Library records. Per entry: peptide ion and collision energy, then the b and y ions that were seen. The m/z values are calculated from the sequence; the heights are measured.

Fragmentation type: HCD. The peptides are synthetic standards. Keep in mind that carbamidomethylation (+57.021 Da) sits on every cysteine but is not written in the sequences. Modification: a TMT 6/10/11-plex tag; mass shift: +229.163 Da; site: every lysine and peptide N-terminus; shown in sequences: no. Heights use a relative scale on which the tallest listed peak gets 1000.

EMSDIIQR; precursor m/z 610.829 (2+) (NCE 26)
peak 175.119 I=422 y1
peak 303.178 I=44 y2
peak 359.213 I=133 b1
peak 416.262 I=44 y3
peak 490.253 I=44 b2
peak 529.346 I=867 y4
peak 644.373 I=22 y5
peak 692.312 I=1000 b4
peak 731.405 I=67 y6
peak 805.396 I=378 b5
peak 862.445 I=156 y7
peak 918.480 I=311 b6
peak 1046.539 I=267 b7

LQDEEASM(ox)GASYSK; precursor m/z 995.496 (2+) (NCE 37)
peak 343.254 I=660 b1
peak 376.276 I=530 y1
peak 463.308 I=540 y2
peak 471.313 I=340 b2
peak 586.340 I=1000 b3
peak 626.371 I=280 y3
peak 638.308 I=10 y10^2
peak 713.403 I=320 y4
peak 715.382 I=390 b4
peak 784.440 I=110 y5
peak 841.462 I=310 y6
peak 844.425 I=480 b5
peak 915.462 I=280 b6
peak 988.497 I=150 y7
peak 1002.494 I=200 b7
peak 1075.529 I=20 y8
peak 1146.566 I=20 y9
peak 1275.609 I=10 y10
peak 1277.588 I=10 b10

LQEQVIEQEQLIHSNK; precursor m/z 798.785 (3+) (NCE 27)
peak 357.708 I=889 y4^2
peak 376.276 I=111 y1
peak 490.319 I=333 y2
peak 534.822 I=111 y7^2
peak 577.351 I=778 y3
peak 714.410 I=1000 y4
peak 728.414 I=222 b4
peak 827.494 I=889 y5
peak 909.502 I=333 b13^2
peak 940.578 I=556 y6
peak 1069.609 I=222 b7